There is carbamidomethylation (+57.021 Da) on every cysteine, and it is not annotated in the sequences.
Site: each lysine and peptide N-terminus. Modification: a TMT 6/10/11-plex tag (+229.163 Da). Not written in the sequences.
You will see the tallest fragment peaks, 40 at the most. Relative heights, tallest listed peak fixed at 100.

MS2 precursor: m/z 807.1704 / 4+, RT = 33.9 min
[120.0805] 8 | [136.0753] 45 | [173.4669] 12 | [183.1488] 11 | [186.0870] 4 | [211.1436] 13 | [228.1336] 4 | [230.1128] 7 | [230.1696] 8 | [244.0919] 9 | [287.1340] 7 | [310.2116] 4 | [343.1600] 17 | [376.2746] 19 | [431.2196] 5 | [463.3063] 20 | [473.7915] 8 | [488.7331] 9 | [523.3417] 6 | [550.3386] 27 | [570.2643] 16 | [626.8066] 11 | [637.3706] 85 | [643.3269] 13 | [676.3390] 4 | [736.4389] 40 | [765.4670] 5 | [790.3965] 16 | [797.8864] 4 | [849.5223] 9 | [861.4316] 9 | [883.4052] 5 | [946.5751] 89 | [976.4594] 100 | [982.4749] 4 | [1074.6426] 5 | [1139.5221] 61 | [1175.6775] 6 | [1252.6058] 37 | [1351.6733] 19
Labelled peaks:
imm. F	120.0805
imm. Y	136.0753
int PL-CO	183.1488
int GQ	186.0870
int PL	211.1436
int VQ	228.1336
int QT	230.1128
intact tag	230.1696
int QD	244.0919
int TGQ	287.1340
int PLV	310.2116
int VQD	343.1600
y1	376.2746
y2	463.3063
y7^2	473.7915
y3	550.3386
y4	637.3706
b3	643.3269
y5	736.4389
b4	790.3965
y6	849.5223
b5	861.4316
y7	946.5751
b6	976.4594
y8	1074.6426
b7	1139.5221
y9	1175.6775
b8	1252.6058
b9	1351.6733
Possible peptides: {"YSYFADYLVQDVATGQTQPLVSSSK": "99%"}
Modified residues: only the fixed ones
Molecular formula: C141[13C]8H227N31[15N]2O46
Calculated monoisotopic mass: 3224.6647 Da
Explained intensity: 90%
Cleavages seen: 16 of 24
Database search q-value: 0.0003
Protein: Probable dipeptidyl-aminopeptidase B (CTHT_0021920, G0S3Y9)
Protein positions: 121-145
Species: Chaetomium thermophilum
Order taken from the database: Y1-Y3, Q10-Q16

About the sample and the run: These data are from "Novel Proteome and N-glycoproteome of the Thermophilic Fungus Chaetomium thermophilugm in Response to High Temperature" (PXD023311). The sample was prepared from Thermochaetoides thermophila. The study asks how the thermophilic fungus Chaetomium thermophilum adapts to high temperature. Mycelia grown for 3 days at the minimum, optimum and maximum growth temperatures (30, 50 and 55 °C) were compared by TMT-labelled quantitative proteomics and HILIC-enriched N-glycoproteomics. Sample details: strain: CGMCC 3.17990; material: mycelium; medium: CCM medium; time: 3 days growth; temperature: 30, 50 and 55 °C mixed in one TMT set; fraction: 12. Proteolysis was carried out with trypsin. MS2 spectra: HCD, acquired on Q Exactive Plus.